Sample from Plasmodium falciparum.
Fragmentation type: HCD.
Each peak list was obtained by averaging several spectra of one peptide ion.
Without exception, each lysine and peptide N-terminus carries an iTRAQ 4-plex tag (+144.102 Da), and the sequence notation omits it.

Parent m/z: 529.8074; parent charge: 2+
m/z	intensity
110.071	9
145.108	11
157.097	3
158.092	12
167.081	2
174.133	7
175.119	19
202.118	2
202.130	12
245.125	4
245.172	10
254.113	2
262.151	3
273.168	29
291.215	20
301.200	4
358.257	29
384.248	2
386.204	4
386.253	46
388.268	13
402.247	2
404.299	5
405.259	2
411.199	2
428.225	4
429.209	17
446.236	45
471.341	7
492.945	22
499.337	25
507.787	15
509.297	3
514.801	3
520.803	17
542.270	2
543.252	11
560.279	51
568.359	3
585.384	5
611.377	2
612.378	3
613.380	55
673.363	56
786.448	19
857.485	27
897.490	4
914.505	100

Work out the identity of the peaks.
175.119 -> y1 +R | 262.151 -> y2 +S | 446.236 -> y4 +PS | 560.279 -> y5 +N | 673.363 -> y6 +L | 786.448 -> y7 +L | 857.485 -> y8 +A | 202.130 -> b1 +G | 273.168 -> b2 +A | 386.253 -> b3 +L | 499.337 -> b4 +L | 613.380 -> b5 +N | 158.092 -> y1-NH3 | 245.125 -> y2-NH3 | 428.225 -> y4-H2O | 429.209 -> y4-NH3 | 542.270 -> y5-H2O | 543.252 -> y5-NH3 | 245.172 -> a2 | 358.257 -> a3 | 471.341 -> a4 | 585.384 -> a5 | 520.803 -> p-H2O 2+ | 145.108 -> whole tag

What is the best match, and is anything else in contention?
GALLNPSSR 99%

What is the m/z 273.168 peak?
The peak at m/z 273.168 is b2: the first 2 residues (GA), charge 1+.